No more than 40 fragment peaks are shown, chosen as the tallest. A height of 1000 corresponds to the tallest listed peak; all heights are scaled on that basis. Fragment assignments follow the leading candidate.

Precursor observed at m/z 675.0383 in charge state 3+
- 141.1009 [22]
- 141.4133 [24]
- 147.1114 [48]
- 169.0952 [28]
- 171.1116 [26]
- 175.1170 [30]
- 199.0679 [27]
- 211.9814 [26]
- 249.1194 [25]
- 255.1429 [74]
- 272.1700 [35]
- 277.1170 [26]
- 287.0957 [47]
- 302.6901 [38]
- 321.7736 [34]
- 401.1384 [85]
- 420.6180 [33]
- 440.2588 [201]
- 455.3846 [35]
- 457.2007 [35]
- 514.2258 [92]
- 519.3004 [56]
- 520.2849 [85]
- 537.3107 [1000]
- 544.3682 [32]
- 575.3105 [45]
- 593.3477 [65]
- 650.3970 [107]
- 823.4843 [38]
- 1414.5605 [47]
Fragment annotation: {"175.1170": "y1", "272.1700": "y2", "440.2588": "y4", "537.3107": "y5", "650.3970": "y6", "287.0957": "b2", "401.1384": "b3", "514.2258": "b4", "255.1429": "y2-NH3", "520.2849": "y5-NH3", "141.1009": "internal PA-CO", "169.0952": "internal PA", "171.1116": "internal LG", "249.1194": "internal FE-CO", "277.1170": "internal FE"}
First choice: [Carbamidomethyl]-DNNLLGKFELTAIPPAPR
Conf.: 0.40

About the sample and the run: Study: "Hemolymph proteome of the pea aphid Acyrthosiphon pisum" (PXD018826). This one is from Acyrthosiphon pisum. Experimental condition: strain: LL01; material: hemolymph; extract: hemolymph supernatant, 2D gel spot, trypsin digest; fraction: 2D gel spot 7. The peptides result from digestion with trypsin. The peptides were measured on Q Exactive.